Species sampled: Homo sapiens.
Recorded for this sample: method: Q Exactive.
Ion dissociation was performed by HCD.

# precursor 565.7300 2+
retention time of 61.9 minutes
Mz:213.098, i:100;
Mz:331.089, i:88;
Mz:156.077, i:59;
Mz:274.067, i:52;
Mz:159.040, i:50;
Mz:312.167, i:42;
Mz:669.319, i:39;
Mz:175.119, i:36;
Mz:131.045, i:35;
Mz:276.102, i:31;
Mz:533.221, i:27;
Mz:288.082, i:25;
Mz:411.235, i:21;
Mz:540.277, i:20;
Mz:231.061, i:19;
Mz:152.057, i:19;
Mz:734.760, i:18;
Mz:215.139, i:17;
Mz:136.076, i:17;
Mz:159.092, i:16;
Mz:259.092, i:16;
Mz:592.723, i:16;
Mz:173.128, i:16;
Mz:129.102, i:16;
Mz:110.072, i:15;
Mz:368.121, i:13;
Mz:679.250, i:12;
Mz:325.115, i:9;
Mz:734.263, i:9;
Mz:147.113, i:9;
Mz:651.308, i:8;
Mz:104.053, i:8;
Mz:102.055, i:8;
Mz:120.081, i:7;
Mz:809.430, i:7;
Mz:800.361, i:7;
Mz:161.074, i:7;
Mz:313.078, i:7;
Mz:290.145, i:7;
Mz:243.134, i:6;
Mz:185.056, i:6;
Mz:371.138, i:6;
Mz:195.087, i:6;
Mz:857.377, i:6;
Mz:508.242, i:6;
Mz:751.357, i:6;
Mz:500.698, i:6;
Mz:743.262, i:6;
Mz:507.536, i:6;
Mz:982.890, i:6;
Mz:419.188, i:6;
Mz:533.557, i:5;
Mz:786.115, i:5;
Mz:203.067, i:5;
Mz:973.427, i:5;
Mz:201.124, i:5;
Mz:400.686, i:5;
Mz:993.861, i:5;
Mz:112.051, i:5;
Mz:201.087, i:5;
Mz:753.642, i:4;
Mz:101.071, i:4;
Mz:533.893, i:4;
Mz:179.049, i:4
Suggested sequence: [Carbamyl]-DDGMEEVVGH
Est. probability: 90%
PTMs: carbamylation on the N-terminus | Precursor error: +9.6 ppm | Matched intensity: 56% | From protein: Tensin-1 (TNS1, Q9HBL0) | Organism: Homo sapiens
Peak labels: 102.055 imm. E, 104.053 imm. M, 110.072 imm. H, 131.045 a1, 156.077 y1, 159.040 b1, 195.087 y2-18, 213.098 y2, 259.092 EE internal, 274.067 b2, 312.167 y3, 313.078 b3-18, 331.089 b3, 400.686 y7^2, 411.235 y4, 540.277 y5, 651.308 y6-18, 669.319 y6, 800.361 y7, 857.377 y8